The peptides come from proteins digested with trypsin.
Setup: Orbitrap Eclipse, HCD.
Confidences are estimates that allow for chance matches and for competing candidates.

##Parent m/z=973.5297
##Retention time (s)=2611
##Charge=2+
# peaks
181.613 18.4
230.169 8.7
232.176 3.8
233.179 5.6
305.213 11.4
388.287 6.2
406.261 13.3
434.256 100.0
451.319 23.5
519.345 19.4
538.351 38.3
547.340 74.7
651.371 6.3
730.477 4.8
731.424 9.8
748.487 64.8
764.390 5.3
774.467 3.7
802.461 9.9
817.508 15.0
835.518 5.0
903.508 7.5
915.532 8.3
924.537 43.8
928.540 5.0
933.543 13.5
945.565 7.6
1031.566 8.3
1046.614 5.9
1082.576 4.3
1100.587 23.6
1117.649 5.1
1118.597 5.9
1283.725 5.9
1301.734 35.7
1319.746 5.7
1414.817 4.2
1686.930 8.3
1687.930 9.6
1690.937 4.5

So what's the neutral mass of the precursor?
1945.045 Da, which is the difference m/z − 1.00728 multiplied by 2.

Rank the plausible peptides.
1) [TMTpro]-EIPSATQS[Phospho]PISK[TMTpro] | 0.99

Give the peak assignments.
305.213: cleaved tag
406.261: a1+
434.256: b1+
451.319: y1+
519.345: a2+
538.351: y2+
547.340: b2+
651.371: y10-H3PO4++
730.477: y4-H2O+
731.424: b4+
748.487: y4+
774.467: a5+
802.461: b5+
817.508: y5-H3PO4+
903.508: b6+
924.537: precursor-H3PO4++
945.565: y6-H3PO4+
1031.566: b7+
1046.614: y7-H3PO4+
1100.587: b8-H3PO4+
1117.649: y8-H3PO4+
1301.734: y10-H3PO4+
1414.817: y11-H3PO4+

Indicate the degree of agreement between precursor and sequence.
The theoretical m/z is 973.5282, which gives an error of +1.5 ppm.

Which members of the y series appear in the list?
y1, y2 and y4.

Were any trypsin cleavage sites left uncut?
Missed cleavages: none.

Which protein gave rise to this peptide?
Myb-binding protein 1A (MYBBP1A, Q9BQG0), residues 1156 to 1167.